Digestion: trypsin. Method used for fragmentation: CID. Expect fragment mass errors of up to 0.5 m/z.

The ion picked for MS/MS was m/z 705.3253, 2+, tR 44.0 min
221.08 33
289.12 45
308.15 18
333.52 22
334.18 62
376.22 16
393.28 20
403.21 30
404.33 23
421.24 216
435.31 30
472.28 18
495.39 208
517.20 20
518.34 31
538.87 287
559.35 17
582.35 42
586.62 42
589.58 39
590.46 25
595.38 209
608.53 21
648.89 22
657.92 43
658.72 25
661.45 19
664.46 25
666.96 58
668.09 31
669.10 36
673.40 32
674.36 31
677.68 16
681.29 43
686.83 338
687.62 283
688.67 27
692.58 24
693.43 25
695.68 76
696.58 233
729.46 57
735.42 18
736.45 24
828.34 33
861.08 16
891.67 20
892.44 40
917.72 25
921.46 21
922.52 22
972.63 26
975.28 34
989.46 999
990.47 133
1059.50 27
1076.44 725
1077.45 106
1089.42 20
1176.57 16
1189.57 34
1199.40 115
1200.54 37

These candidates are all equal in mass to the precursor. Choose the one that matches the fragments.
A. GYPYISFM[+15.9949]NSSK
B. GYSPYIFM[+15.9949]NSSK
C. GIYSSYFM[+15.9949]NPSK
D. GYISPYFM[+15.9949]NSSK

D, which is GYISPYFM[+15.9949]NSSK. Matched b and y fragment ions: 11 for A, 13 for B, 7 for C and 19 for D.

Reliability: 0.99
Labelled peaks:
989.46: y8
1076.44: y9
538.87: y9^2
696.58: precursor-H2O^2
421.24: b4
595.38: y10^2
495.39: y8^2
990.47: y8 isotope
1077.45: y9 isotope
334.18: b3
729.46: y6
681.29: b6
582.35: y5
892.44: y7
1189.57: y10
828.34: b7
221.08: b2
518.34: b5
403.21: b4-H2O
435.31: y4
1059.50: y9-NH3
393.28: a4
1089.42: b9
1176.57: b10